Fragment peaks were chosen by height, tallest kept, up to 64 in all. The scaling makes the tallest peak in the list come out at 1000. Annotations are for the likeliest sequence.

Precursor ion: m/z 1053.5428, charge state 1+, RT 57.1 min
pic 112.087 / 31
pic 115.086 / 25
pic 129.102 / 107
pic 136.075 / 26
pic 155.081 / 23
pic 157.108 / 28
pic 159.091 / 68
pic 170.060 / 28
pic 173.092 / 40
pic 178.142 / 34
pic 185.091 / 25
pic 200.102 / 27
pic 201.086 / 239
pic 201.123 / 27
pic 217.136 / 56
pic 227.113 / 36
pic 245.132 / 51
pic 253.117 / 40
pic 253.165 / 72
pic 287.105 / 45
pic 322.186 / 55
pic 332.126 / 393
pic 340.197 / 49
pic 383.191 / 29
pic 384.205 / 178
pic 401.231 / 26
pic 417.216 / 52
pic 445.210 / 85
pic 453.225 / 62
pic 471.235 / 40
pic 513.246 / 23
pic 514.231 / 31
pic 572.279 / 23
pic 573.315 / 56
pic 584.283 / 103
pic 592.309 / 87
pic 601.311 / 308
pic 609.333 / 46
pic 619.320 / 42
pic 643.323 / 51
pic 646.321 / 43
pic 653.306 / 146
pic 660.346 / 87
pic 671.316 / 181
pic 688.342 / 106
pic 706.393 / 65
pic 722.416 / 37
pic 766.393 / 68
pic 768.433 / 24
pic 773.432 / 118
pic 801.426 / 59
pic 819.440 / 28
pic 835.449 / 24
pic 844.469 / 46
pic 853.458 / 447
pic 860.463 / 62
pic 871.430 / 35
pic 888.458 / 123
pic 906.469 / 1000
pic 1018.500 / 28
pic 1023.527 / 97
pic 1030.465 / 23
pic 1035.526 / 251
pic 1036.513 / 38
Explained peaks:
  853.458 y7
  332.126 b3
  601.311 b5
  1035.526 parent-H2O
  201.086 b2
  671.316 b6-NH3
  888.458 b8
  773.432 a7
  688.342 b6
  584.283 b5-NH3
  592.309 y5-NH3
  660.346 a6
  445.210 b4
  860.463 a8
  801.426 b7
  573.315 a5
  217.136 ML-CO internal
  417.216 a4
  245.132 ML internal
  609.333 y5
  173.092 a2
  253.117 y2
  1036.513 parent-NH3
  722.416 y6
  871.430 b8-NH3
  112.087 immonium R-NH3
  201.123 SI internal
  401.231 MLR internal
  835.449 y7-H2O
Peptide: AEMLRSISF (prob. 99%)
Mods: none | Monoisotopic mass: 1052.5325 Da | Explained intensity: 54% | Backbone bonds with an ion: 7 of 8 | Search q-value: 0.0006 | Taxon: Homo sapiens

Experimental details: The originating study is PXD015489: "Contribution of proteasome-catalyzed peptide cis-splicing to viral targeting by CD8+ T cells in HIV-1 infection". Biological source: Homo sapiens. Recorded for this sample: strain: C8166; material: T cell line cells; treatment: uninfected; extract: HLA class I-bound peptides (W6/32 immunoprecipitation). Peptides analyzed as is, no protease digest. MS used: Orbitrap Fusion Lumos.